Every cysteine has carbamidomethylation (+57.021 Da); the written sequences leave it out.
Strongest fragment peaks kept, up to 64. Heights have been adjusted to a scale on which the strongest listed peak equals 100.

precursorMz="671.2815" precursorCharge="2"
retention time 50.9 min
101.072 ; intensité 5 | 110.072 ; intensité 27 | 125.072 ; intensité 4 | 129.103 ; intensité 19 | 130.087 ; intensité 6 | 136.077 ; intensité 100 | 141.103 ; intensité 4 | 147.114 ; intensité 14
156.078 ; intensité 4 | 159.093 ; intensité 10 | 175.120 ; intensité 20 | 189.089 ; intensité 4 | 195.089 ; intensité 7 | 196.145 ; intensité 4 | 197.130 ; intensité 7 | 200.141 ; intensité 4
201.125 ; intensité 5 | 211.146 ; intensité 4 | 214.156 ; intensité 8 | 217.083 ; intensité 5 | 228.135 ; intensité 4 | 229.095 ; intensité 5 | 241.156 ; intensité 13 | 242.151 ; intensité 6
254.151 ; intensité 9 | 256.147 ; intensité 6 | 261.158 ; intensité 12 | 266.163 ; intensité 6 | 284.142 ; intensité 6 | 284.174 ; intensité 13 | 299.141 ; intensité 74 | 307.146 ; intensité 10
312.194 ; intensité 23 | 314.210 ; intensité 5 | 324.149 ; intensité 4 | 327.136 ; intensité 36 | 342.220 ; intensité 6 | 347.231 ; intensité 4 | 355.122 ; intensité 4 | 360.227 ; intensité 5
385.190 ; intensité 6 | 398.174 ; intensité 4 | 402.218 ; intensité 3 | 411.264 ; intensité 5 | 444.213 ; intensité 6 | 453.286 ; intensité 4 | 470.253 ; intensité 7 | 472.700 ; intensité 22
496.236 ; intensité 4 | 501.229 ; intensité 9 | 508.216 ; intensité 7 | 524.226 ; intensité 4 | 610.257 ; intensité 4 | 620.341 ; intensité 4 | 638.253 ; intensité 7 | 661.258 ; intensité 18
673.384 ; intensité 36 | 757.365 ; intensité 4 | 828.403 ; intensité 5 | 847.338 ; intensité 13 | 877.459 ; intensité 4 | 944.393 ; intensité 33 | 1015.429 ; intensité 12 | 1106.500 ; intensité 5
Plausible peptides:
#1 YYAPWCGHCK (0.99)
Modified residues: only the fixed ones
Calculated mass: 1340.5430 Da
Mass error: +4.0 ppm
Bond coverage: 7 of 9
Source protein: protein disulfide-isomerase (PDI1, A0A1D8PR99)
Position in protein: 417-426
Taxon: Candida albicans
Marked peaks: {"y1": 147.114, "y2": 307.146, "y4": 501.229, "y5": 661.258, "y6": 847.338, "y7": 944.393, "y7^2+": 472.700, "y8": 1015.429, "y8^2+": 508.216, "b2": 327.136, "b3": 398.174, "y1-18": 129.103, "y1-17": 130.087, "a2": 299.141, "GH internal": 195.089, "PW-28 internal": 256.147, "PW internal": 284.142, "CGH internal": 355.122, "PWCGH internal": 638.253, "immonium H": 110.072, "immonium Y": 136.077, "immonium W": 159.093}

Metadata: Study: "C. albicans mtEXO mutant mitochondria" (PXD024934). Species of origin: Candida albicans. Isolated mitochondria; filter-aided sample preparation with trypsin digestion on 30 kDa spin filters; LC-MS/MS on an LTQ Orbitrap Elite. Experimental condition: material: isolated mitochondria; extract: FASP trypsin digest. Protease used: trypsin. Fragmentation by HCD; spectra measured on LTQ Orbitrap Elite.